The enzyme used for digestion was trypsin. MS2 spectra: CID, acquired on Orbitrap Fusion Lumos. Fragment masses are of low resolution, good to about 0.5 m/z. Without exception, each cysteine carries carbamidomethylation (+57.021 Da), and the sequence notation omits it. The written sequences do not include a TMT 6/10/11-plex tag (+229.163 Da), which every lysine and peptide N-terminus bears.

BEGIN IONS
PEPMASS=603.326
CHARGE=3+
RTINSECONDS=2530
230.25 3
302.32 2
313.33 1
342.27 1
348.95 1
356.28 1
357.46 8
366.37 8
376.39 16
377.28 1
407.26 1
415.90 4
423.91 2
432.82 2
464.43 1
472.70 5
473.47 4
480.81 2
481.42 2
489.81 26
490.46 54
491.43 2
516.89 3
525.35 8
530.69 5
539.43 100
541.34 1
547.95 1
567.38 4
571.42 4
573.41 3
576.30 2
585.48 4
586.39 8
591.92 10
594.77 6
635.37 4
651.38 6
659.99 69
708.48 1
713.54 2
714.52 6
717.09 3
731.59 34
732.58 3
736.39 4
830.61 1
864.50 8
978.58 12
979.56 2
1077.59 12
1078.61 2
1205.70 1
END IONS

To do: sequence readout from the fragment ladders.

The uncharged mass of the precursor at m/z 603.326 (3+) is 1806.956 Da.

y fragments, read from the C-terminus, starting with one water and one proton (19.018):
y1 376.39: +357.37 = K(+229.16)
y2 490.46: +114.07 = N
y4 731.59: +241.13 = a mass that would fit L/I + Q
y5 830.61: +99.02 = V
Going from the last y ion to the whole peptide (MH+): 977.35 = unidentified residues

From a start of one proton (1.007), the b ions read from the N-terminal end:
b ion 635.37: +634.36 = unidentified residues
b ion 736.39: +101.02 = T
b ion 864.50: +128.11 = Q
b ion 978.58: +114.08 = N
b ion 1077.59: +99.01 = V
b ion 1205.70: +128.11 = Q
From the end of the b ladder to the whole peptide (MH+, less water): 584.25 = unidentified residues

Across the two ladders, b 1205.70 to the complement of y 490.46: 112.81 = L/I

Putting the steps together: <634.36>TQNVQLNK. This is not a full sequence. Any L could be I.

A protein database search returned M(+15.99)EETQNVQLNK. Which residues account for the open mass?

The gap of 634.36 is (+229.16)-M(+15.99)EE, calculated 634.284.
Peptide mass: 1806.955 Da (calculated).

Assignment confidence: 99%
Peak assignments:
539.43 → b7^2+
659.99 → b9^2+
490.46 → y2
731.59 → y4
489.81 → b6^2+
376.39 → y1
1077.59 → b7
978.58 → b6
366.37 → y4^2+
586.39 → y3-NH3
864.50 → b5
714.52 → y4-NH3
736.39 → b4
415.90 → y5^2+
635.37 → b3
585.48 → y3-H2O
732.58 → y4 isotope
491.43 → y2 isotope
423.91 → b5-H2O^2+
480.81 → b6-H2O^2+
1078.61 → b7 isotope
979.56 → b6 isotope
1205.70 → b8
830.61 → y5